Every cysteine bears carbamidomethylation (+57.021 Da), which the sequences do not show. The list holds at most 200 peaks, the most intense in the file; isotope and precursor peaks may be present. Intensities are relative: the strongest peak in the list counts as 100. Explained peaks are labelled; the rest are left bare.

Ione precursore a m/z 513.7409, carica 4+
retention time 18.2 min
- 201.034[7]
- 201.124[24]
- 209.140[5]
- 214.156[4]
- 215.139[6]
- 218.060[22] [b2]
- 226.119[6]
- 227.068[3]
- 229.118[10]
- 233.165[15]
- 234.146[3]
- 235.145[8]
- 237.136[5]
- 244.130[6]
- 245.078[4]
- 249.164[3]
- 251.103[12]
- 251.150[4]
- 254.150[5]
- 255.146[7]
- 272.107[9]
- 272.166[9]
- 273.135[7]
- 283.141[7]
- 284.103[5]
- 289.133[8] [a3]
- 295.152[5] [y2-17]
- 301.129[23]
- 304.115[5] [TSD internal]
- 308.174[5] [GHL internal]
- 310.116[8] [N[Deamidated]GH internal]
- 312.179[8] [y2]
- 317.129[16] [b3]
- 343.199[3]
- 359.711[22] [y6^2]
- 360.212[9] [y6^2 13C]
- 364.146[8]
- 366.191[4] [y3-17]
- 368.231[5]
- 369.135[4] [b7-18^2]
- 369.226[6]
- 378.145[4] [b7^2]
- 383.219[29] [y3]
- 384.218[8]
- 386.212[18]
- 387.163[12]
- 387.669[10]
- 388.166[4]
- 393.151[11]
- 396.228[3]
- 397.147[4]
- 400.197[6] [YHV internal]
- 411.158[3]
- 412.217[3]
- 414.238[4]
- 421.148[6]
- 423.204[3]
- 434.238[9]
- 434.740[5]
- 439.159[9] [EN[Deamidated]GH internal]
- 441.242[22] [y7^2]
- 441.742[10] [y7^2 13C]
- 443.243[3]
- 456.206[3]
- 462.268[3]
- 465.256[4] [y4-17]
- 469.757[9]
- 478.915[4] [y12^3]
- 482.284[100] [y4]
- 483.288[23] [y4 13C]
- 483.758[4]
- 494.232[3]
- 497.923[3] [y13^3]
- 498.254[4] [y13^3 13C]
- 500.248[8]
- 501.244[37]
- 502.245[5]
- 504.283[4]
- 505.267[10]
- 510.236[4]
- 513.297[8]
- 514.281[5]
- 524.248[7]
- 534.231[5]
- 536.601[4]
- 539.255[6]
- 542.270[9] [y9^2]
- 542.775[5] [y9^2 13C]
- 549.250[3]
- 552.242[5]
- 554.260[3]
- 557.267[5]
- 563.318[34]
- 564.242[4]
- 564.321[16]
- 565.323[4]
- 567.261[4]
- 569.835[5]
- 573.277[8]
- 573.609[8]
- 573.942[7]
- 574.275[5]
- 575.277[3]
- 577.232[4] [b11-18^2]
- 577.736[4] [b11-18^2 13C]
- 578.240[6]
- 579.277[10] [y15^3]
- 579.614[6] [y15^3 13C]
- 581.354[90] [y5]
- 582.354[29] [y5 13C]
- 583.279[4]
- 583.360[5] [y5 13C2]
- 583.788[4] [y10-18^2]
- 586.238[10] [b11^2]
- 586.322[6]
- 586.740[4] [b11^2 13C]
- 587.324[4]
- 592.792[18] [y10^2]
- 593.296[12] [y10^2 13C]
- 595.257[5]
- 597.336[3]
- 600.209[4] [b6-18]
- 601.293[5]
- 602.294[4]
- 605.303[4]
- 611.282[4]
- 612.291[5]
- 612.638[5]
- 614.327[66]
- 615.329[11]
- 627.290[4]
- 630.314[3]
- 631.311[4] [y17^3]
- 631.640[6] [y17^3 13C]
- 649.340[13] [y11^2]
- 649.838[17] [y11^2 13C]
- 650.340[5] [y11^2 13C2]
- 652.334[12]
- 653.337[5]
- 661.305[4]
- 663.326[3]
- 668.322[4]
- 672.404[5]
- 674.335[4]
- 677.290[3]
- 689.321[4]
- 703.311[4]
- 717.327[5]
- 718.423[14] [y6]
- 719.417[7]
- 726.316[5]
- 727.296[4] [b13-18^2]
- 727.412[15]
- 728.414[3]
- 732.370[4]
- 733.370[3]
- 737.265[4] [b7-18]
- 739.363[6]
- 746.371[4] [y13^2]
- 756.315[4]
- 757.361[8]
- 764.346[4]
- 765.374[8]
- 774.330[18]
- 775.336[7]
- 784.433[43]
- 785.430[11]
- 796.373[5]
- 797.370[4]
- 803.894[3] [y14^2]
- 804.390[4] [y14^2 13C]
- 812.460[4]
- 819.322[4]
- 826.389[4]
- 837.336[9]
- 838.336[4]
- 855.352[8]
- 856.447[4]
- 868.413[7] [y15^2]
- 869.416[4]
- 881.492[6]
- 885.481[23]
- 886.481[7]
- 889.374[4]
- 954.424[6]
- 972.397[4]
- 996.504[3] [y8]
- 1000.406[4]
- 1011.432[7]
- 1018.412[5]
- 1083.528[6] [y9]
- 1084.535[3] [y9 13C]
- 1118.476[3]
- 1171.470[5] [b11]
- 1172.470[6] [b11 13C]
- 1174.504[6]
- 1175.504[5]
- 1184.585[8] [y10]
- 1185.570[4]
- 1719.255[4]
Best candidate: CGVEN[Deamidated]GHLTSDYHVVAHR
Assignment confidence: fairly high, 95%
PTMs: deamidation on N5 | Formula: C86H130N28O29S | Calculated mass: 2050.9279 Da | Intensity explained: 39% | Neutral mass: 2050.934 Da | Residues whose order the peaks leave open: H17-R18

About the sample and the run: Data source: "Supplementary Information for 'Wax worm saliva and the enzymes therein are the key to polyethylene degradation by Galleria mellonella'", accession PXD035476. organism=Galleria mellonella. Sample conditions: material: saliva; time: larva; medium: beeswax. Digested with trypsin. Run on Q Exactive HF.